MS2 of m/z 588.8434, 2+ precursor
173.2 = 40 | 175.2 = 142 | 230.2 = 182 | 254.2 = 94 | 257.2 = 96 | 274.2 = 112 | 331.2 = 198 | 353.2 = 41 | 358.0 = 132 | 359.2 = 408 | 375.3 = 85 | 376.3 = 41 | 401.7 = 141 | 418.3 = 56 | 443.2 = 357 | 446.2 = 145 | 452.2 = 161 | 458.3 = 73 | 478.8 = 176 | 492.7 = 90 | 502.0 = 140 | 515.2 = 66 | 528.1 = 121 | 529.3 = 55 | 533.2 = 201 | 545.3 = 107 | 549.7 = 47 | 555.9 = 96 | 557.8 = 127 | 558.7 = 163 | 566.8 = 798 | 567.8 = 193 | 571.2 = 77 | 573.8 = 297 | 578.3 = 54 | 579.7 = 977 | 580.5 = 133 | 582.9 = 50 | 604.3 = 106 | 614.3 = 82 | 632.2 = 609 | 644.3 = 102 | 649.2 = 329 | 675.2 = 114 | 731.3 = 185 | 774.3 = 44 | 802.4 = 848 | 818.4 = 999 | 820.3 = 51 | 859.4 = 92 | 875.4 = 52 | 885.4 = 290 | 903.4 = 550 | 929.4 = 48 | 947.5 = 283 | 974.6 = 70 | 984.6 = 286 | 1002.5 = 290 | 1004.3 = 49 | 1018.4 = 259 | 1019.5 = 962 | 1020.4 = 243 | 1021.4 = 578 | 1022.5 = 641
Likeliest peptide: (+229.16)-ESSVK(+42.01)TVR
Estimated confidence: 0.99
Elemental formula: C47[13C]4H90N13[15N]O17
Monoisotopic mass: 1175.6713 Da
Precursor mass error: +0.8 ppm
Explained intensity: 49%
Cleavages seen: 7 of 7
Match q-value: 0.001
Organism: Homo sapiens
Precursor neutral mass: 1175.672 Da
Assigned peaks: {"y1": 175.2, "y2": 274.2, "a1": 331.2, "b1": 359.2, "y3": 375.3, "a2": 418.3, "b2": 446.2, "b6^2": 452.2, "b3-H2O": 515.2, "b3": 533.2, "y4": 545.3, "precursor-H2O^2": 579.7, "a4": 604.3, "b4-H2O": 614.3, "b4": 632.2, "y5": 644.3, "y6": 731.3, "a5": 774.3, "b5": 802.4, "y7": 818.4, "a6": 875.4, "b6-H2O": 885.4, "b6": 903.4, "b7-H2O": 984.6, "b7": 1002.5}

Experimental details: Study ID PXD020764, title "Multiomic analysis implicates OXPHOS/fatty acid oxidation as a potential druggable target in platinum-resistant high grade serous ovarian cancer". Derived from Homo sapiens. Recorded for this sample: material: cells; health: high grade serous ovarian cancer; extract: acetyl-lysine peptide enrichment (acetylome); multiplexed conditions: cell line pairs (platinum-sensitive and resistant), carboplatin 8 h, 24 h or vehicle, plus bridge channel. Digestion protease: trypsin. The fragmentation method was CID, and the measurements were made on Orbitrap Fusion. The fragment scans are low resolution (about ±0.5 m/z).